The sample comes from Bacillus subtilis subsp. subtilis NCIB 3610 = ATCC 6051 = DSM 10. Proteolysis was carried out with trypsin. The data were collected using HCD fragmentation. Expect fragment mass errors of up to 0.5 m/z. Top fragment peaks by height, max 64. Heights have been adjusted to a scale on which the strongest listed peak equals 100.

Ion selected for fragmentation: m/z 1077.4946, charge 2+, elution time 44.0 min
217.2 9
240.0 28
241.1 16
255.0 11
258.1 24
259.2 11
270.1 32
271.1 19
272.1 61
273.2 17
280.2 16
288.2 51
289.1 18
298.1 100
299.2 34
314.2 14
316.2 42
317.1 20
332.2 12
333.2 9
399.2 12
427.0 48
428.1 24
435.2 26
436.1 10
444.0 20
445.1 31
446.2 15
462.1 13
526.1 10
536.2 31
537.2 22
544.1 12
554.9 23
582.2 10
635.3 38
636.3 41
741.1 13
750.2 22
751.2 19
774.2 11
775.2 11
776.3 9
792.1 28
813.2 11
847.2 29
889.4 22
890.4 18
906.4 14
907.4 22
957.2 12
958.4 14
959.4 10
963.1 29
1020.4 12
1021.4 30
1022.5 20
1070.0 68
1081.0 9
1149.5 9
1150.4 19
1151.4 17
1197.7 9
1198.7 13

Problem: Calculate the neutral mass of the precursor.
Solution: First m/z − 1.00728, then × 2: 2152.975 Da.

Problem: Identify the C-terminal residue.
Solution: It is arginine (R).

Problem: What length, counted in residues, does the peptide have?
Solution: Peptide length = 18 residues.

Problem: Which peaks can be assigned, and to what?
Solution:
y2 +PR	272.1
y3 +Y	435.2
y4 +T	536.2
y5 +V	635.3
y6 +D	750.2
y8 +GV	906.4
y9 +N	1020.4
y10 +E	1149.5
b2 +EW	316.2
b3 +E	445.1
y8-NH3	889.4
b2-H2O	298.1
b3-H2O	427.0
a2	288.2
y3+i	436.1

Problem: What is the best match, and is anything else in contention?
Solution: {"EWEQPSFTENGVDVTYPR": "almost certain, 99%"}

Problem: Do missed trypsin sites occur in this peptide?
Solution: Count: 0.

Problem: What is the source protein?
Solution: Polyketide synthase PksM (pksM, P40872), residues 794 to 811.

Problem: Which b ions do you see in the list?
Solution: b2 and b3.